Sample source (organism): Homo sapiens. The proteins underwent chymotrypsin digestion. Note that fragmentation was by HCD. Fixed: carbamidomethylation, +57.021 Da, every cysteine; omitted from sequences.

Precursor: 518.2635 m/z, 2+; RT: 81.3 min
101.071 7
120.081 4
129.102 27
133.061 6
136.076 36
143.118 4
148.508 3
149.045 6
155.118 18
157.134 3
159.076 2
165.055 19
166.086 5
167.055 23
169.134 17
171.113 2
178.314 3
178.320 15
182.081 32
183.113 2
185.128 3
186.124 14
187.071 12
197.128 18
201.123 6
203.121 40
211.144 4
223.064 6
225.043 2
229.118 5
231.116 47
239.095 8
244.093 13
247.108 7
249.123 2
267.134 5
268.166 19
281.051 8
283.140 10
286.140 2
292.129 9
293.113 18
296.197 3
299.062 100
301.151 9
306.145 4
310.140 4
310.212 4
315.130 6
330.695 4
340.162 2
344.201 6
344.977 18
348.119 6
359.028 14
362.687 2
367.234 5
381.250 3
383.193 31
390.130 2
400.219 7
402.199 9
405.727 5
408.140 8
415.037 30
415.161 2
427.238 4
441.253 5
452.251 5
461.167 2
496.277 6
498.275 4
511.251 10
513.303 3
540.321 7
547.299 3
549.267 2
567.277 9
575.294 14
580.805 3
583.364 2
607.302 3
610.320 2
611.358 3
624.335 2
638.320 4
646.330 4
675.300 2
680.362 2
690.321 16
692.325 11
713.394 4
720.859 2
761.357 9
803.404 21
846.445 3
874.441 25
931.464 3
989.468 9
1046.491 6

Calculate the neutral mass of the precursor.
It is 1034.512 Da, since (m/z − 1.00728) × 2 gives that value.

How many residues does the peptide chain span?
Peptide length = 9 residues.

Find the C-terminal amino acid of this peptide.
Tyrosine (Y)

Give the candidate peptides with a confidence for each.
* VMLPVADQY (0.99)

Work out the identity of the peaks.
231.116: b2 | 203.121: a2 | 136.076: immonium Y | 182.081: y1 | 383.193: int PVAD | 268.166: int PVA | 293.113: y2-NH3 | 692.325: y6 | 511.251: int PVADQ | 292.129: y2-H2O | 408.140: y3-NH3 | 101.071: immonium Q | 540.321: b5 | 315.130: int ADQ | 344.201: b3 | 441.253: b4 | 310.140: y2 | 310.212: int LPV | 611.358: b6 | 381.250: int LPVA | 583.364: a6 | 675.300: y6-NH3 | 286.140: int VAD

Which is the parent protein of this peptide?
Haptoglobin-related protein (HPR, P00739), residues 241 to 249.

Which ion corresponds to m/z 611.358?
m/z: 611.358 | Ion: b6 | Description: the first 6 residues (VMLPVA), charge 1+